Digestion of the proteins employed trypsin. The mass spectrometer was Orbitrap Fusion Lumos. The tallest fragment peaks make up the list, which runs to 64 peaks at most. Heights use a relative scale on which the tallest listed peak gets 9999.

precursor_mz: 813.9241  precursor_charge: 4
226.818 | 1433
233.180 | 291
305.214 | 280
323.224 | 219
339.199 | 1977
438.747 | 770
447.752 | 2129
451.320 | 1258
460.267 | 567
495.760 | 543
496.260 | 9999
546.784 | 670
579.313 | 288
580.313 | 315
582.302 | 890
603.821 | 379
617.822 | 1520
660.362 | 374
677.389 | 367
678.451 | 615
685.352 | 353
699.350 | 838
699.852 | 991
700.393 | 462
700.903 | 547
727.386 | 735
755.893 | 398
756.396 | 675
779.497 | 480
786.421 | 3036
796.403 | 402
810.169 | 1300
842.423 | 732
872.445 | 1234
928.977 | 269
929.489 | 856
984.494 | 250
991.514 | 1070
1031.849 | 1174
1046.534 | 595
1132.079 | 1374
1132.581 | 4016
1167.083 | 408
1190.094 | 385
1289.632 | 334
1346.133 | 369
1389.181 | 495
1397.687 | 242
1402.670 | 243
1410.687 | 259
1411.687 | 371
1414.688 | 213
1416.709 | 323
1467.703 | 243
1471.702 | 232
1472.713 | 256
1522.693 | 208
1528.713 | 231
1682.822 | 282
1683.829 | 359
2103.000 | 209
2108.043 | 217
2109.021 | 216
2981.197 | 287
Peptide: (+304.21)-RTDAQN(+0.98)TAAYIGNGDRAETYTGGLK(+304.21) (98%)
Modified residues: a TMTpro tag on the N-terminus, deamidation on N6 and a TMTpro tag on K25 | Elemental formula: C126[13C]14H224N36[15N]4O48 | Theoretical neutral mass: 3251.6668 Da | Precursor error: +0.2 ppm | Bonds covered: 13 of 24 | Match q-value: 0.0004
Fragment annotation: 451.32 [y1], 678.45 [y4], 779.50 [y5], 700.39 [y10 2+], 786.42 [y12 2+], 677.39 [b3], 339.20 [b3 2+], 438.75 [b5 2+], 991.51 [b6], 496.26 [b6 2+], 546.78 [b7 2+], 582.30 [b8 2+], 617.82 [b9 2+], 1397.69 [b10], 699.35 [b10 2+], 755.89 [b11 2+], 660.36 [b3-NH3], 305.21 [cleaved tag], 699.85 [b10 2+ M+1], 756.40 [b11 2+ M+1]